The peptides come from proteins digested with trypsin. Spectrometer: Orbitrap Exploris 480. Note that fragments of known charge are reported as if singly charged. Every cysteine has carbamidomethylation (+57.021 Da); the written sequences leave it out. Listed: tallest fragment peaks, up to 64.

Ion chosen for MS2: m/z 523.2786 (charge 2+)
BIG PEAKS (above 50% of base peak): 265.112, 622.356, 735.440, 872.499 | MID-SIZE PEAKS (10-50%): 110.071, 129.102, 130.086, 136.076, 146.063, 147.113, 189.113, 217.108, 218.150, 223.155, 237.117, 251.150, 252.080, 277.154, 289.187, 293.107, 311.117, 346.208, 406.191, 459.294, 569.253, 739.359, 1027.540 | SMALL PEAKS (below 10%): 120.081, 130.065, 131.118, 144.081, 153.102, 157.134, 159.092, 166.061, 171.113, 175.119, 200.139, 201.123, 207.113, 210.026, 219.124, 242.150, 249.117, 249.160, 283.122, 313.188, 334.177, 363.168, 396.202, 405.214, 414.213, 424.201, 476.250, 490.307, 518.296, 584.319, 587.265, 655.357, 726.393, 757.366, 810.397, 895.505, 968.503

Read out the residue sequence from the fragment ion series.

The precursor appears at m/z 523.2786 with charge 2+; its neutral mass is 1044.543 Da.

y ladder, starting at 19.018 for water plus a proton, read from the C-terminus:
y1 147.113: +128.095 = K
y2 218.150: +71.037 = A
y3 289.187: +71.037 = A
y4 346.208: +57.021 = G
y5 459.294: +113.086 = L/I
y6 622.356: +163.062 = Y
y7 735.440: +113.084 = L/I
y8 872.499: +137.059 = H
Difference between MH+ and the last y ion: 173.05 = M(+15.99) with the terminal +26.02

b series (read from the N-terminus; start 1.007, a proton):
b2 311.117: +310.110 = possibly M(+15.99) + Y
b3 424.201: +113.084 = L/I
b4 587.265: +163.064 = Y
b6 757.366: +170.101 = possibly A + V, or G + L/I
The whole peptide (MH+ - H2O) lies 270.17 above the last b ion, matching residues not identified by this step

[Delta:H(2)C(2)]-M[Oxidation]HLYLGAAK, calculated mass 1044.543 Da, is the peptide that was matched. The masses do not tell L from I, so that choice is not read from the ladders.

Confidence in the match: fairly confident
Annotation:
immonium H: 110.071
y1-H2O: 129.102
y1-NH3: 130.086
immonium Y: 136.076
a1: 146.063
y1: 147.113
internal LG: 171.113
y2-H2O: 200.139
y2-NH3: 201.123
y2: 218.150
internal HL-CO: 223.155
internal LGA: 242.150
internal LY-CO: 249.160
internal HL: 251.150
internal LY: 277.154
a2: 283.122
y3: 289.187
b2-H2O: 293.107
b2: 311.117
internal LGAA: 313.188
internal YLG: 334.177
y4: 346.208
a3: 396.202
internal YLGA: 405.214
b3-H2O: 406.191
internal HLY: 414.213
b3: 424.201
y5: 459.294
b4-H2O: 569.253
b4: 587.265
y6: 622.356
y7: 735.440
b6-H2O: 739.359
b6: 757.366
b7-H2O: 810.397
y8: 872.499